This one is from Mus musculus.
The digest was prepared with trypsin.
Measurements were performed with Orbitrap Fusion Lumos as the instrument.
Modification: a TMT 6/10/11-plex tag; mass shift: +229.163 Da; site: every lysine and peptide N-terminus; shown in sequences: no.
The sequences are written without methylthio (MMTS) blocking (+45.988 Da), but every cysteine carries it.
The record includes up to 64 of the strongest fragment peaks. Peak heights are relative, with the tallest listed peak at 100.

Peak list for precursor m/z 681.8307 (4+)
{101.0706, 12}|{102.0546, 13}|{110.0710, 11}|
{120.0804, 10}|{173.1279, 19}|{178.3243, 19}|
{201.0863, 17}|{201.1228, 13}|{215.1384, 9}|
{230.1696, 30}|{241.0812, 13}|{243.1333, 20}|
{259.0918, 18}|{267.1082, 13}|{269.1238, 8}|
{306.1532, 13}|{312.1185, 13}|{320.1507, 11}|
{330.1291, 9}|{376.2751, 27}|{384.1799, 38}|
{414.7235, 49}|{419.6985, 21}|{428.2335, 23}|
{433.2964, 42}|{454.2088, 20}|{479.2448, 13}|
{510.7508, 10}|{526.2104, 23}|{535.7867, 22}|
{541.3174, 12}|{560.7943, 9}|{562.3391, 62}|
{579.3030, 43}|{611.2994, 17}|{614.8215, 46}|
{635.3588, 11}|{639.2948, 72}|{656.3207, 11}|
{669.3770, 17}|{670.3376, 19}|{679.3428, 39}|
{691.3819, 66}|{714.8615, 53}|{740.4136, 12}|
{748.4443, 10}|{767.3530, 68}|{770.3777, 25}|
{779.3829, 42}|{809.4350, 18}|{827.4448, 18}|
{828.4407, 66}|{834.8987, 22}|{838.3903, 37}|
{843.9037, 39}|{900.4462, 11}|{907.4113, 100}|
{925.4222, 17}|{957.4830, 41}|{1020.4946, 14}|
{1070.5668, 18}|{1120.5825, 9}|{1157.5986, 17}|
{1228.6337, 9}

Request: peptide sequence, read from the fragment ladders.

The precursor, m/z 681.8307 with charge state 4+, has neutral mass 2723.294 Da.

y fragments, read from the C-terminus, starting with one water and one proton (19.018):
y1 376.2751: +357.2573 = K(+229.16)
y2 433.2964: +57.0213 = G
y3 562.3391: +129.0427 = E
y4 691.3819: +129.0428 = E
y5 828.4407: +137.0588 = H
y6 957.4830: +129.0423 = E
y7 1070.5668: +113.0838 = L/I
y8 1157.5986: +87.0318 = S
y9 1228.6337: +71.0351 = A
Last y -> MH+ (whole peptide): 1495.67 = a gap that this step does not resolve

b-ion series, N-terminus onward, starting at 1.007 (a proton):
b2 526.2104: +525.2031 = possibly C(+45.99) + M(+15.99), after taking off the terminal +229.16
b3 639.2948: +113.0844 = L/I
b4 767.3530: +128.0582 = Q
b5 838.3903: +71.0373 = A
b6 925.4222: +87.0319 = S

Joining the ladders at b 925.4222 and y 1228.6337: 571.25 = a gap that this step does not resolve

From these steps alone: {525.2031}LQAS{571.25}ASLEHEEGK. Read L as L or I.

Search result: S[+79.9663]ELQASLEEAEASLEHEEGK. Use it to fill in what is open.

- [+229.1629]-S[+79.9663]E: calculated 525.204, observed 525.2031
- LEEAE: calculated 571.249, observed 571.25
The peptide's calculated mass is 2723.294 Da.

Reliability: very strong
Assignments: [(376.28, "y_1"), (433.30, "y_2"), (562.34, "y_3"), (691.38, "y_4"), (828.44, "y_5"), (414.72, "y_5(2+)"), (957.48, "y_6"), (479.24, "y_6(2+)"), (1070.57, "y_7"), (535.79, "y_7(2+)"), (1157.60, "y_8"), (579.30, "y_8(2+)"), (1228.63, "y_9"), (614.82, "y_9(2+)"), (679.34, "y_10(2+)"), (714.86, "y_11(2+)"), (779.38, "y_12(2+)"), (843.90, "y_13(2+)"), (900.45, "y_14(2+)"), (526.21, "b_2"), (639.29, "b_3"), (767.35, "b_4"), (838.39, "b_5"), (925.42, "b_6"), (670.34, "y_10-18(2+)"), (770.38, "y_12-18(2+)"), (834.90, "y_13-18(2+)"), (428.23, "b_2-98"), (541.32, "b_3-98"), (669.38, "b_4-98"), (740.41, "b_5-98"), (827.44, "b_6-98"), (907.41, "b_6-18"), (1020.49, "b_7-18"), (611.30, "a_3"), (173.13, "int SL-28"), (201.09, "int EA"), (201.12, "int SL"), (215.14, "int EL-28"), (241.08, "int EE-18"), (243.13, "int EL"), (259.09, "int EE"), (267.11, "int EH"), (312.12, "int EEA-18"), (330.13, "int EEA"), (101.07, "imm Q"), (102.05, "imm E"), (110.07, "imm H"), (230.17, "cleaved tag")]